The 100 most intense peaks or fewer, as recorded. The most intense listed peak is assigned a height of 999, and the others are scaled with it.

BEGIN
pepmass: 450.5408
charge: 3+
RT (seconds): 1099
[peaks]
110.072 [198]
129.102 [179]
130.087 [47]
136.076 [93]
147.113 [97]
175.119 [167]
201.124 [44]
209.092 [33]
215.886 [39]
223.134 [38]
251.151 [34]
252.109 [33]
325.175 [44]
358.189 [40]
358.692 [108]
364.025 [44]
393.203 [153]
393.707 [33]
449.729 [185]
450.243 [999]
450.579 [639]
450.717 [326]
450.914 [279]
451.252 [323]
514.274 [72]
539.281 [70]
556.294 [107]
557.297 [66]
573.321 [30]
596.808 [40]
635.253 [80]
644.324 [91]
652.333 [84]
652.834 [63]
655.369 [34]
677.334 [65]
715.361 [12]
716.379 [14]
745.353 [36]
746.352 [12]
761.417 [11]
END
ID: HNGPNDASDGTVR(+10) - low, 60%; alternatively other - low, 40%
Neutral mass: 1348.601 Da
Fragment assignments: 110.072 immonium H, 644.324 y(6), 635.253 b(6), 539.281 y(5)-H2O, 252.109 b(2), 715.361 y(7)

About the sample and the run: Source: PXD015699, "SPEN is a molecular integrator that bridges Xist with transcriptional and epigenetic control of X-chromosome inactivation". The sample under study is from Mus musculus. The sample: material: nuclear extract; extract: GFP-trap immunoprecipitate. Digestion: trypsin. Instrument = Q Exactive HF-X; fragmentation = HCD.